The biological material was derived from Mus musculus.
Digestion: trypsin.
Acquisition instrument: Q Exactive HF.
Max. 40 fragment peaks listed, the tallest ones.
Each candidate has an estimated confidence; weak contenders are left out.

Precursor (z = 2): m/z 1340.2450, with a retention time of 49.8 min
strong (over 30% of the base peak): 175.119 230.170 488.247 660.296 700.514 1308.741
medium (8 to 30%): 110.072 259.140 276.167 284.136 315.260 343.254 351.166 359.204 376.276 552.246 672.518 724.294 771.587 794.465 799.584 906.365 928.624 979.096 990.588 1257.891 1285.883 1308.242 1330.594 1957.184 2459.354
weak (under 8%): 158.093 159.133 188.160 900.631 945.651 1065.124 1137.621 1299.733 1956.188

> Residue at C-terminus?
R (arginine).

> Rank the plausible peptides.
[TMT6plex]-IK[TMT6plex]VEK[TMT6plex]PVVEMDGDEM[Oxidation]TR
Confidence: 99%

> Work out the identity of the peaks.
y1+ 175.12, y2+ 276.17, y4+ 552.25, y6+ 724.29, b1+ 343.25, b2+ 700.51, b3+ 799.58, b4+ 928.62, b5+ 1285.88, b11+ 1956.19, y1-NH3+ 158.09, y2-NH3+ 259.14, y3-CH4SO+ 359.20, y4-CH4SO+ 488.25, y6-CH4SO+ 660.30, y8-CH4SO+ 906.37, y12-CH4SO+ 1330.59, a1+ 315.26, a2+ 672.52, a3+ 771.59, a4+ 900.63, a5+ 1257.89, precursor-CH4SO++ 1308.24, cleaved tag 230.17, b11+ 13C 1957.18

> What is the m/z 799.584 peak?
The peak at m/z 799.584 is assigned to b3+, which represents the first 3 residues (IKV), charge 1+.

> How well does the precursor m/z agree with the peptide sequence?
Theoretical m/z = 1340.2369, thus error = +6.1 ppm.